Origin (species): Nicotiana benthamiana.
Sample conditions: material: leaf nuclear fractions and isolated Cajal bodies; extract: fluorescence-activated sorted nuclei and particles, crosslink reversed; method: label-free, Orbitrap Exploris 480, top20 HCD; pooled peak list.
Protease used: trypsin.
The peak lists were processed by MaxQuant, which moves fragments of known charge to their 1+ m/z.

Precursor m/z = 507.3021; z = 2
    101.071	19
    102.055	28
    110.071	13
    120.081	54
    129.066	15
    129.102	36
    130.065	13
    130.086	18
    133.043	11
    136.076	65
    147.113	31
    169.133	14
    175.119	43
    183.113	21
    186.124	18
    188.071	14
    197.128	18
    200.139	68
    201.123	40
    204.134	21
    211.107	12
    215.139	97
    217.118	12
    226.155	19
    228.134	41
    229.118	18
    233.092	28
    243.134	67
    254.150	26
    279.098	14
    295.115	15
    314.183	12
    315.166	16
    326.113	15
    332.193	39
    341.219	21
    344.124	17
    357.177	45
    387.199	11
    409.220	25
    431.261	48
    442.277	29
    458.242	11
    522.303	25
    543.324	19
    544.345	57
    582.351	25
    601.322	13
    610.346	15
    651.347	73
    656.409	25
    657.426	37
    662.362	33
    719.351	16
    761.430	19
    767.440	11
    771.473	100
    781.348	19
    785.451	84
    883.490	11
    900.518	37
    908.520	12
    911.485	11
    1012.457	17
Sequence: LENLLVQGK (prob. 0.99)
Calculated mass: 1012.5917 Da; Share of listed intensity explained: 41%; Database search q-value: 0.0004; Observed mass: 1012.590 Da; Order taken from the database: none
What each peak is:
    101.071	19 = immonium Q
    102.055	28 = immonium E
    110.071	13 = ?
    120.081	54 = ?
    129.066	15 = ?
    129.102	36 = y1-H2O
    130.065	13 = ?
    130.086	18 = y1-NH3
    133.043	11 = ?
    136.076	65 = ?
    147.113	31 = y1
    169.133	14 = ?
    175.119	43 = ?
    183.113	21 = ?
    186.124	18 = y2-H2O
    188.071	14 = ?
    197.128	18 = ?
    200.139	68 = ?
    201.123	40 = ?
    204.134	21 = y2
    211.107	12 = ?
    215.139	97 = a2
    217.118	12 = ?
    226.155	19 = ?
    228.134	41 = ?
    229.118	18 = ?
    233.092	28 = ?
    243.134	67 = b2
    254.150	26 = ?
    279.098	14 = ?
    295.115	15 = ?
    314.183	12 = y3-H2O
    315.166	16 = y3-NH3
    326.113	15 = ?
    332.193	39 = y3
    341.219	21 = internal NLL
    344.124	17 = ?
    357.177	45 = b3
    387.199	11 = ?
    409.220	25 = ?
    431.261	48 = y4
    442.277	29 = ?
    458.242	11 = ?
    522.303	25 = ?
    543.324	19 = ?
    544.345	57 = y5
    582.351	25 = ?
    601.322	13 = ?
    610.346	15 = ?
    651.347	73 = ?
    656.409	25 = ?
    657.426	37 = y6
    662.362	33 = ?
    719.351	16 = ?
    761.430	19 = ?
    767.440	11 = ?
    771.473	100 = y7
    781.348	19 = ?
    785.451	84 = ?
    883.490	11 = y8-NH3
    900.518	37 = y8
    908.520	12 = ?
    911.485	11 = ?
    1012.457	17 = ?